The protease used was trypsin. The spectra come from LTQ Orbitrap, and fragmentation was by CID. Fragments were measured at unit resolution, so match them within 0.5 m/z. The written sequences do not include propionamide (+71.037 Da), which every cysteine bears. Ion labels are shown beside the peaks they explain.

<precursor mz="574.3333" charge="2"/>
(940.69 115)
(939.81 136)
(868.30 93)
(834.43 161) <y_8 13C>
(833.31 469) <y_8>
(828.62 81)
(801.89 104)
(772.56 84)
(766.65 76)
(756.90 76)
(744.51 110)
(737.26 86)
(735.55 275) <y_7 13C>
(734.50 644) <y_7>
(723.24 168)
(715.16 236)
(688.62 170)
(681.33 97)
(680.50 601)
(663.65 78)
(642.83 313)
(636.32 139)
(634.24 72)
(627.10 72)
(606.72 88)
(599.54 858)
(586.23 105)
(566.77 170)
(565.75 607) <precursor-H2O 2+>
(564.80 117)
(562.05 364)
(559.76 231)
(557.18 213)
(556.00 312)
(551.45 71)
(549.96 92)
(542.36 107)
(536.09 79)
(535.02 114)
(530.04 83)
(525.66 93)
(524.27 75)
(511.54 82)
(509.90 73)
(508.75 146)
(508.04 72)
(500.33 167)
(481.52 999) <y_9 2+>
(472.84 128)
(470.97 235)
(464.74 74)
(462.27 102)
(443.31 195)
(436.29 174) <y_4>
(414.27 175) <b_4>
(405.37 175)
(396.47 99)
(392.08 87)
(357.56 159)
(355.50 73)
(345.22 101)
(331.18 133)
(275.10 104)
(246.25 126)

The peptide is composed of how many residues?
It contains 11 residues.

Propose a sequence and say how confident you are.
SVKVAINGFGR [confident, 99%]

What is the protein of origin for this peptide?
Glyceraldehyde-3-phosphate dehydrogenase (gap, A0A4P9CD46), residues 2 to 12.

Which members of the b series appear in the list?
b4.

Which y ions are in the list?
y4, y7, y8 and y9.

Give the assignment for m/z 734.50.
Peak m/z 734.50 -> y_7: the last 7 residues (AINGFGR), charge 1+.